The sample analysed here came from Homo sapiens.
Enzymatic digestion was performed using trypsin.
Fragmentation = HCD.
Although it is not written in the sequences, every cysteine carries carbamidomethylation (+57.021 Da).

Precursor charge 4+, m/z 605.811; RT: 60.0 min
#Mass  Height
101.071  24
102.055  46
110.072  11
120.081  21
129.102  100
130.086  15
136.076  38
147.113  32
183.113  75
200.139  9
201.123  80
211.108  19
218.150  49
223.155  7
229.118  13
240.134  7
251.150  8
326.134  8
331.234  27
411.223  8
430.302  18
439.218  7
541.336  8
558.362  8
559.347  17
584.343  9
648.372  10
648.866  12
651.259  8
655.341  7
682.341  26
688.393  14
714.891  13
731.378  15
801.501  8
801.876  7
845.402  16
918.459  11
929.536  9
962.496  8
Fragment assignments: y1 147.113; y2 218.150; y3 331.234; y4 430.302; y5 559.347; y6 688.393; y8 929.536; y12++ 714.891; y15++ 918.459; y16+++ 655.341; y18+++ 731.378; b2 229.118; y1-H2O 129.102; y1-NH3 130.086; y2-H2O 200.139; y10-H2O++ 584.343; y11-H2O++ 648.372; y11-NH3++ 648.866; b2-H2O 211.108; b3-H2O 326.134; b4-H2O 439.218; b6-H2O 682.341; b7-H2O 845.402; b13-NH3++ 801.876; a1 102.055; a2 201.123; immonium Q 101.071; immonium Y 136.076
Possible peptides:
1. EVDLKDYEDQQKQLEQ[+0.9840]VIAK, probability 95%
Modifications: deamidation on Q16 | Molecular formula: C105H170N26O39 | Backbone bonds with an ion: 11 of 19 | Taxon: Homo sapiens | Precursor neutral mass: 2419.215 Da | Order not shown by the fragments: E1-V2, D3-L4, D6-E8, D9-K12, Q13-L14